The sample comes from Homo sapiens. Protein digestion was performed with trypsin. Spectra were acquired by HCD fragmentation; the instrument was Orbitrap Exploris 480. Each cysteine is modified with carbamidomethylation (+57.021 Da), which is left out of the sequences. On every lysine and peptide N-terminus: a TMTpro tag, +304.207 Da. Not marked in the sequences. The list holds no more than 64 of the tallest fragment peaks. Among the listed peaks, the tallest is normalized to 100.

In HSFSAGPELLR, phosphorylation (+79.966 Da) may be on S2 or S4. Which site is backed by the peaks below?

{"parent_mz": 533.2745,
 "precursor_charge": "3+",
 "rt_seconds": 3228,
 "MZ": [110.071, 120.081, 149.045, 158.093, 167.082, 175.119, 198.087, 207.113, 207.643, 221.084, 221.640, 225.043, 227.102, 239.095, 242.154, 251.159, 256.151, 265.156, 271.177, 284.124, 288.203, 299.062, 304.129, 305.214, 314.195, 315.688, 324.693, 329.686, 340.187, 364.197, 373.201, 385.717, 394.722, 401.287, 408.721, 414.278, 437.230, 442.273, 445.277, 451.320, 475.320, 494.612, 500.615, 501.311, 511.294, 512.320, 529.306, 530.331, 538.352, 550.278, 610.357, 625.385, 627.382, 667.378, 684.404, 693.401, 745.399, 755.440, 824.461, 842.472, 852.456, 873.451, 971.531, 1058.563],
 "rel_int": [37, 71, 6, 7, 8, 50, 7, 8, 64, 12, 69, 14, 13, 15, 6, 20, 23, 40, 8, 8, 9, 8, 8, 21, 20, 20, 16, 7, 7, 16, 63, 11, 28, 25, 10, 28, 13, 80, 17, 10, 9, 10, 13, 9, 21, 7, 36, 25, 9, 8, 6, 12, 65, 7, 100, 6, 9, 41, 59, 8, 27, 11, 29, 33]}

S4 is the modified position, so the peptide reads HSFS[Phospho]AGPELLR. Putting the modification on S4 matches b2++ at 265.156 and b2 at 529.306; putting it on S2 does not.

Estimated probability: 95%
Ion assignments: 110.071 = H immonium | 120.081 = F immonium | 158.093 = y1-NH3 | 175.119 = y1 | 221.640 = b1++ | 227.102 = int(PE) | 256.151 = b2-H2O++ | 265.156 = b2++ | 271.177 = y2-NH3 | 284.124 = int(GPE) | 288.203 = y2 | 305.214 = intact tag | 314.195 = y5++ | 329.686 = b3-H2O++ | 340.187 = int(PEL) | 373.201 = b4-H3PO4++ | 401.287 = y3 | 408.721 = b5-H3PO4++ | 414.278 = a1 | 437.230 = b6-H3PO4++ | 442.273 = b1 | 500.615 = prec-H3PO4+++ | 501.311 = a2 | 511.294 = b2-H2O | 512.320 = y4-H2O | 529.306 = b2 | 530.331 = y4 | 550.278 = b8-H3PO4++ | 610.357 = y5-NH3 | 627.382 = y5 | 667.378 = y6-NH3 | 684.404 = y6 | 745.399 = b4-H3PO4 | 755.440 = y7 | 824.461 = y8-H3PO4 | 873.451 = b6-H3PO4 | 971.531 = y9-H3PO4 | 1058.563 = y10-H3PO4